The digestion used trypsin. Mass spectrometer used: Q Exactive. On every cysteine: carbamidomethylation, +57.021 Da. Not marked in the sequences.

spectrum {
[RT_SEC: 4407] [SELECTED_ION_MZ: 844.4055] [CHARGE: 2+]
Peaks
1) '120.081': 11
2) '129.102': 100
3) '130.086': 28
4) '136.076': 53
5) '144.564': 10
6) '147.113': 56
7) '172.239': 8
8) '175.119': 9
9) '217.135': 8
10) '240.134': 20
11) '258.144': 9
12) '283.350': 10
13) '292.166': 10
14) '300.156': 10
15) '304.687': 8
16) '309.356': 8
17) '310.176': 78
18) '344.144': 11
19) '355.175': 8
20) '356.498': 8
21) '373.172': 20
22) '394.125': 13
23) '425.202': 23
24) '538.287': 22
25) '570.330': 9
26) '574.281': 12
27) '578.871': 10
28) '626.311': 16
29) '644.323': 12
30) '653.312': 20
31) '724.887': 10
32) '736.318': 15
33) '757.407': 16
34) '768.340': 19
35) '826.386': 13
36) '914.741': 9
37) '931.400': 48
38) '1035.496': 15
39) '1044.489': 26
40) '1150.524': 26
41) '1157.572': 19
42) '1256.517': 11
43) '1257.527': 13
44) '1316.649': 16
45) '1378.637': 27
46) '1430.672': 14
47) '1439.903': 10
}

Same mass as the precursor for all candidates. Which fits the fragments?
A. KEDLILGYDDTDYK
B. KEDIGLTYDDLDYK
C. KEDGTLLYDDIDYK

Option C. Matched b and y ions stand at 7 for A, 14 for B and 17 for C.

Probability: 99%
Marked peaks:
- 129.102: y1-H2O
- 130.086: y1-NH3
- 136.076: Imm-Y
- 147.113: y1
- 240.134: b2-H2O
- 258.144: b2
- 292.166: y2-H2O
- 310.176: y2
- 344.144: int DDI
- 373.172: b3
- 394.125: int YDD
- 425.202: y3
- 538.287: y4
- 626.311: b6-H2O
- 644.323: b6
- 653.312: y5
- 757.407: b7
- 768.340: y6
- 931.400: y7
- 1035.496: b9
- 1044.489: y8
- 1150.524: b10
- 1157.572: y9
- 1378.637: b12
- 1430.672: y12